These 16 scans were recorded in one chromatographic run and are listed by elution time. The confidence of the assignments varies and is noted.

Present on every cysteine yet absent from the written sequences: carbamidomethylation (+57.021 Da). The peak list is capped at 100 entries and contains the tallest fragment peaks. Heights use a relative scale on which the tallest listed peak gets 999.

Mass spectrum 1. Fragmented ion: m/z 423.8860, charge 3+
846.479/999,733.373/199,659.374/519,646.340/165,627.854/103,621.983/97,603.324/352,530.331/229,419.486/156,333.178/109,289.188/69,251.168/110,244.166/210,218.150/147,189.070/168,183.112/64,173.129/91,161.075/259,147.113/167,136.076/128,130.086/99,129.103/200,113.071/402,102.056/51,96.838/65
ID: no peptide assigned

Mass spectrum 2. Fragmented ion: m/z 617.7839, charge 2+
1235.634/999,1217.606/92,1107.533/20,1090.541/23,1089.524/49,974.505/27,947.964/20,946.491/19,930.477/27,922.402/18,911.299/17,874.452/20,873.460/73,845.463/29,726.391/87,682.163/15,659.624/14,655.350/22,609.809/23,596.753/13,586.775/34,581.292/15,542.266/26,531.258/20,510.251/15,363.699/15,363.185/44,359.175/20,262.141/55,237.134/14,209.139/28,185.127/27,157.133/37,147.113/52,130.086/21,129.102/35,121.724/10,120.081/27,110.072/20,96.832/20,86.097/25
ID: unidentified
Part of the spectrum fits: RQQEIAFTDK, charge 2, m/z 618.32; its peaks: y1 147.113, y2 262.141, y3 363.185, b4 542.266, y5 581.292, b5 655.350, b6 726.391, b7 873.460, b8 974.505

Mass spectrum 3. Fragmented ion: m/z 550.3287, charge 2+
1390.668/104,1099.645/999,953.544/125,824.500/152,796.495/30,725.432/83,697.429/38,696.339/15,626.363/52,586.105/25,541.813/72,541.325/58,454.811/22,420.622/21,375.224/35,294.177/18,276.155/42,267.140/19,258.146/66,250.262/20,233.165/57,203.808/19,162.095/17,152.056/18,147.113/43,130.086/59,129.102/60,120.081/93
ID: QDRLIVVEK
Chance of being right: 90%
Order not fixed by the main ion series: Q1-I5
Fragment matches: [(129.102, "y1-H2O"), (130.086, "y1-NH3"), (147.113, "y1"), (258.146, "y2-H2O"), (276.155, "y2"), (375.224, "y3"), (541.325, "precursor-H2O++"), (541.813, "precursor-NH3++"), (626.363, "b5"), (725.432, "b6"), (824.500, "b7"), (953.544, "b8"), (1099.645, "precursor")]

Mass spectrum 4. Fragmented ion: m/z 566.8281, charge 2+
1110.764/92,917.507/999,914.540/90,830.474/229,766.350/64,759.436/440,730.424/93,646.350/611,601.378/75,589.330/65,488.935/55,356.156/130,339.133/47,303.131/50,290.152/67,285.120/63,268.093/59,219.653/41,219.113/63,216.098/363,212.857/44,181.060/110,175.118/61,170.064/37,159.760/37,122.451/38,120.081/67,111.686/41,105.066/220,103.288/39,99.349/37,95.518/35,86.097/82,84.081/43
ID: no peptide assigned
Part of the spectrum fits: SQSALGTAIER, charge 2, m/z 566.80; its peaks: y1 175.118, b2 216.098, b3 303.131, y5 589.330, y6 646.350, y7 759.436, y8 830.474, y9 917.507

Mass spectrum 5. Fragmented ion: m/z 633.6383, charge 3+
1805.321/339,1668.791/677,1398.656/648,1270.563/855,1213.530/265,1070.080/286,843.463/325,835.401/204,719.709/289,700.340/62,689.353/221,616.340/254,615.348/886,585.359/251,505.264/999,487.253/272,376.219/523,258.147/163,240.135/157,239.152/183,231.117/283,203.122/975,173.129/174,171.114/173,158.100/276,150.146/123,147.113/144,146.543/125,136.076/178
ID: MVAAQKGPSDFVENYDK
Chance of being right: 80%
Fragment matches: [(136.076, "immonium Y"), (147.113, "y1"), (203.122, "a2"), (231.117, "b2"), (1213.530, "y10"), (1270.563, "y11"), (1398.656, "y12"), (1668.791, "y15")]

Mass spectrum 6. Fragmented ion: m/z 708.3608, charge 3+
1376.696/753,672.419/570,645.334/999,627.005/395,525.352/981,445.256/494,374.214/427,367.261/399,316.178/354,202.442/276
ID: RAVVVFSGGQDSTTCLAQAR
Chance of being right: 60%
Fragment matches: [(374.214, "y3"), (445.256, "y4"), (525.352, "b5"), (672.419, "b6")]

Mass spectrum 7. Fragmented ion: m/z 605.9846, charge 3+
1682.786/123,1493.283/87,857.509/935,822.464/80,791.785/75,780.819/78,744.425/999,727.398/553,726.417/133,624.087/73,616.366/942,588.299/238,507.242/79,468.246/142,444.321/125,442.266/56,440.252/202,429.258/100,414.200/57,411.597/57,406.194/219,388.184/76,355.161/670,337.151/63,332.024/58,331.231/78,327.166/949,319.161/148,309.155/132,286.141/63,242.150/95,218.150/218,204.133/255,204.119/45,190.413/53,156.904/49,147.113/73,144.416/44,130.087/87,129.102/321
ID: no peptide assigned

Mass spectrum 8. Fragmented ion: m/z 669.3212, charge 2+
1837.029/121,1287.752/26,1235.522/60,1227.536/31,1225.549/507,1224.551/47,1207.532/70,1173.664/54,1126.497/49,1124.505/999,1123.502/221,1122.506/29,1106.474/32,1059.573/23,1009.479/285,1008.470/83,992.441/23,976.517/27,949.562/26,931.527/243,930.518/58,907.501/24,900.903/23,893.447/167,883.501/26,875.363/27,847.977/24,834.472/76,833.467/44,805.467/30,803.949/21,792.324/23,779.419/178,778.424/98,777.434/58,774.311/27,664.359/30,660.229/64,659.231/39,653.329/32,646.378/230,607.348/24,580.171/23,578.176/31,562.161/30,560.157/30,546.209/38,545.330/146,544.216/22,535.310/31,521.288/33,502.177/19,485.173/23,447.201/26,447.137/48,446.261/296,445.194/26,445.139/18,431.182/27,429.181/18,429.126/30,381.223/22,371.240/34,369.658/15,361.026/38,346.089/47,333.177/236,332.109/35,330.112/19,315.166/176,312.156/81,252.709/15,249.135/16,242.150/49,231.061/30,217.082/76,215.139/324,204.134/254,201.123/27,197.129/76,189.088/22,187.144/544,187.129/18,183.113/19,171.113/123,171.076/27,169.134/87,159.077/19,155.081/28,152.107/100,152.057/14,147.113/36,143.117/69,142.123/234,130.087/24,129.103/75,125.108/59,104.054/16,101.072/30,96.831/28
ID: LTDDDMTVIEGK isolated at M+1
Chance of being right: 90%
Order not fixed by the main ion series: L1-T2, D5-M6
Fragment matches: [(104.054, "immonium M"), (129.103, "y1-H2O"), (130.087, "y1-NH3"), (147.113, "y1"), (187.144, "a2"), (197.129, "b2-H2O"), (204.134, "y2"), (215.139, "b2"), (312.156, "b3-H2O"), (315.166, "y3-H2O"), (332.109, "internal TDD"), (333.177, "y3"), (346.089, "internal DDD"), (445.194, "b4"), (446.261, "y4"), (447.137, "internal TDDD"), (545.330, "y5"), (646.378, "y6"), (1122.506, "y10"), (1123.502, "y10 isotope")]

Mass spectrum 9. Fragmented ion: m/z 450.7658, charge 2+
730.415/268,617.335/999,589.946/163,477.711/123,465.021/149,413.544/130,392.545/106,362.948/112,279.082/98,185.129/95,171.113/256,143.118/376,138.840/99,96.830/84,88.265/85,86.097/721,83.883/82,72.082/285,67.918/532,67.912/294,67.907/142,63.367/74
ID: unassigned

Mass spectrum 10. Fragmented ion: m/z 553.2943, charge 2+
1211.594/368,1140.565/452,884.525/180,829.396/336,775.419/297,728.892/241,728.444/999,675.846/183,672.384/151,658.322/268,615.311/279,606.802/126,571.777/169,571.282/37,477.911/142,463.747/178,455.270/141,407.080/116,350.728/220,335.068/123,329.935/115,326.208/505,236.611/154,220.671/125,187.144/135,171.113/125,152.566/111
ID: none found

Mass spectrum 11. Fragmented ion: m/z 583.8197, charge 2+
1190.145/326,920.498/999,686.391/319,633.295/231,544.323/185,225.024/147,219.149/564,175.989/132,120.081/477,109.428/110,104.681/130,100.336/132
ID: FVSFNINGLR
Chance of being right: 60%
Fragment matches: [(120.081, "immonium F"), (219.149, "a2"), (686.391, "y6"), (920.498, "y8")]

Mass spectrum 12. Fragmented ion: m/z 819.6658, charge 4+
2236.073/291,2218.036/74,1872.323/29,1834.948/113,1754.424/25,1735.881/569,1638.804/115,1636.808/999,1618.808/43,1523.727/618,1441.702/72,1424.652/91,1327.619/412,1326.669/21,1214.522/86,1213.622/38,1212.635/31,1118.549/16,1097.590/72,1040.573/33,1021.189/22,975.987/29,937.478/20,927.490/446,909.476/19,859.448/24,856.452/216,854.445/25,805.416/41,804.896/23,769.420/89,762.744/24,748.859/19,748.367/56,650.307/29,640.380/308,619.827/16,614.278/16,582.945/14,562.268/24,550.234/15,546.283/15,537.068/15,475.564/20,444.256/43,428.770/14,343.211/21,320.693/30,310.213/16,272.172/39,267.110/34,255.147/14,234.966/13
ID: not identified
Part of the spectrum fits: HEGPEGQGHLGDLPVLVVNNDGIASEPVTAPR, charge 4, m/z 819.42; its peaks: b2 267.110, y2 272.172, y3 343.211, y4 444.256, y6 640.380, y7 769.420, y8 856.452, y9 927.490, y10 1040.573, y11 1097.590, b12 1214.522, y13 1326.669, b14 1424.652, b15 1523.727, b16 1636.808, b17 1735.881, b18 1834.948

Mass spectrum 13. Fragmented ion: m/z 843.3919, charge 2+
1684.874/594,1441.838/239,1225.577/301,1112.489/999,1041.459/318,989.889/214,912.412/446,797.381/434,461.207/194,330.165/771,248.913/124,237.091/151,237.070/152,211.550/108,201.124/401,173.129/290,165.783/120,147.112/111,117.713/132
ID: no peptide assigned

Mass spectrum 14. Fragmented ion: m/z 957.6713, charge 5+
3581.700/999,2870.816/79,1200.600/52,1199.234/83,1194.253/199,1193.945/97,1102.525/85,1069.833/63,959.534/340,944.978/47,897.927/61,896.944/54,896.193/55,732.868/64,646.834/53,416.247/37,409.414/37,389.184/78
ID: unknown

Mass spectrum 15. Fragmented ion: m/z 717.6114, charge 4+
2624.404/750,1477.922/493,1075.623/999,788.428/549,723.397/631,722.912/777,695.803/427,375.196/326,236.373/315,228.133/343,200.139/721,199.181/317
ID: NIVDGNHQMEPGMPESFNVLLKEIR
Chance of being right: 60%
Fragment matches: [(200.139, "a2"), (228.133, "b2"), (722.912, "y12++"), (788.428, "y13++")]

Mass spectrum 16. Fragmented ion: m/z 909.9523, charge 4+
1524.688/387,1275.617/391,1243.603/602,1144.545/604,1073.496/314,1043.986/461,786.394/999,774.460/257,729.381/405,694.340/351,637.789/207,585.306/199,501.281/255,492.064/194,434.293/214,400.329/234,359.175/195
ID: unidentified
Part of the spectrum fits: NMITGAAQMDGAILVVAATDGPMPQTR, charge 3, m/z 910.45; its peaks: b3 359.175, y4 501.281, y7 786.394, y11 1144.545, y12 1243.603

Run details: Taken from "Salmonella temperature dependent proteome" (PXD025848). The analysed material came from Salmonella enterica subsp. enterica serovar Typhimurium str. 14028S. Late-log cells lysed in 9.3 M urea; DTT reduction, iodoacetamide alkylation, LysC/trypsin digestion; nano-LC on PepMap C18 (50 cm, 180 min gradient) with Q Exactive Plus, data-dependent MS/MS, label-free quantification. Experimental condition: strain: 14028s (NCTC 12023); genotype: wild type; material: whole cell lysate; treatment: growth temperature 20 °C; medium: LB medium. Protein digestion was performed with trypsin.